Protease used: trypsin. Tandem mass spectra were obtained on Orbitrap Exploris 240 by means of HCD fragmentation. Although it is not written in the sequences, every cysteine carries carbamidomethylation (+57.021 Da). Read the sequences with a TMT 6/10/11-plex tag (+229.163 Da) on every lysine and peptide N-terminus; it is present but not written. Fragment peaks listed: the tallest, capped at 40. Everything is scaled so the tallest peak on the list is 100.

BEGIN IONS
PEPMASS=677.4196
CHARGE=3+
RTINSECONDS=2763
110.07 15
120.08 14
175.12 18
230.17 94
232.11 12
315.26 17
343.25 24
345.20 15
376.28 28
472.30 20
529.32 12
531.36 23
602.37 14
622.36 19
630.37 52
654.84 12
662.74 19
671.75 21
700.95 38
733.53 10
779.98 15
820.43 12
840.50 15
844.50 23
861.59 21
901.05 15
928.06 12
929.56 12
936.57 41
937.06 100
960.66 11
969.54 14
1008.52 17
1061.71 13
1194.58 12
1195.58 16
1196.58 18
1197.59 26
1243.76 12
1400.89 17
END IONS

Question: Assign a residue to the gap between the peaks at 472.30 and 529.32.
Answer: Observed 57.02, residue mass 57.02, matched to glycine (G).

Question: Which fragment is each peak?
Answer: 376.28 is y1, 733.53 is y2, 861.59 is y3, 960.66 is y4, 1061.71 is y5, 531.36 is y5^2, 1400.89 is y8, 700.95 is y8^2, 779.98 is y10^2, 844.50 is y11^2, 343.25 is b1, 472.30 is b2, 529.32 is b3, 630.37 is b4, 840.50 is b6, 969.54 is b7, 315.26 is a1, 602.37 is a4, 671.75 is p-17^3, 230.17 is cleaved tag

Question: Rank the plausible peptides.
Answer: IEGTPLETVQKK, probability 0.99